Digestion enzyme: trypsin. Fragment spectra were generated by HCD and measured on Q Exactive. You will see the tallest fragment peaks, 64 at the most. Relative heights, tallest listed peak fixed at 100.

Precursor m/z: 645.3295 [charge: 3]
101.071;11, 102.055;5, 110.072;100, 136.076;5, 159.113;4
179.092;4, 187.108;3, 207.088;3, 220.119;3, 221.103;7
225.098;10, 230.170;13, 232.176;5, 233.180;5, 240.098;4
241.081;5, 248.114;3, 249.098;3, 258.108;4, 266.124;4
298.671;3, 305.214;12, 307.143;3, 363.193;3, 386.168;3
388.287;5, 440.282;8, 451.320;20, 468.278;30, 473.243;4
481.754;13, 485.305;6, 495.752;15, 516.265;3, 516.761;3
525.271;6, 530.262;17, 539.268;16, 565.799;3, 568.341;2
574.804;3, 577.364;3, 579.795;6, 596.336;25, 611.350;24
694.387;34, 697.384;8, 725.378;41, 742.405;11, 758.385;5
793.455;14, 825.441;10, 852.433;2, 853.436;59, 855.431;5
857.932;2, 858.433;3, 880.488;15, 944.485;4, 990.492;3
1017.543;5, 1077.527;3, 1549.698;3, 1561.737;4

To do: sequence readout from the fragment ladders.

The 3+ precursor at m/z 645.3295 corresponds to a neutral mass of 1932.967 Da.

y ions: C-terminus first, starting mass water plus a proton (19.018):
y1 451.320: +432.302 = K(+304.21)
y2 611.350: +160.030 = C(+57.02)
y3 758.385: +147.035 = M(+15.99)
y5 944.485: +186.100 = a gap that may be S + V (this step gives no order)
MH+ exceeds the last y ion by 989.49, corresponding to an unresolved gap

In the b series, reading runs from the N-terminus and begins at a proton (1.007):
b1 468.278: +467.271 = Y with the terminal +304.21
b2 596.336: +128.058 = Q
b3 725.378: +129.042 = E
b4 853.436: +128.058 = Q
b5 990.492: +137.056 = H
b6 1077.527: +87.035 = S

From b 1077.527, y 758.385 and the neutral mass: 99.07 = V

Record: peptide [TMTpro]-YQEQHSVM[Oxidation]C[Carbamidomethyl]K[TMTpro], matched; mass 1932.968 Da, calculated.

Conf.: confident, 99%
Fragment matches:
- 451.32: y1 +K[TMTpro]
- 611.35: y2 +C[Carbamidomethyl]
- 758.39: y3 +M[Oxidation]
- 944.49: y5 +SV
- 468.28: b1 +[TMTpro]-Y
- 596.34: b2 +Q
- 725.38: b3 +E
- 853.44: b4 +Q
- 990.49: b5 +H
- 495.75: b5++
- 1077.53: b6 +S
- 539.27: b6++
- 694.39: y3-CH4SO
- 793.46: y4-CH4SO
- 880.49: y5-CH4SO
- 1017.54: y6-CH4SO
- 530.26: b6-H2O++
- 579.80: b7-H2O++
- 440.28: a1
- 568.34: a2
- 697.38: a3
- 825.44: a4
- 159.11: internal SV-CO
- 187.11: internal SV
- 207.09: internal HS-H2O
- 225.10: internal HS
- 240.10: internal QE-H2O
- 258.11: internal QE
- 266.12: internal QH
- 386.17: internal QEQ
- 101.07: Imm-Q
- 102.06: Imm-E
- 110.07: Imm-H
- 136.08: Imm-Y
- 305.21: cleaved tag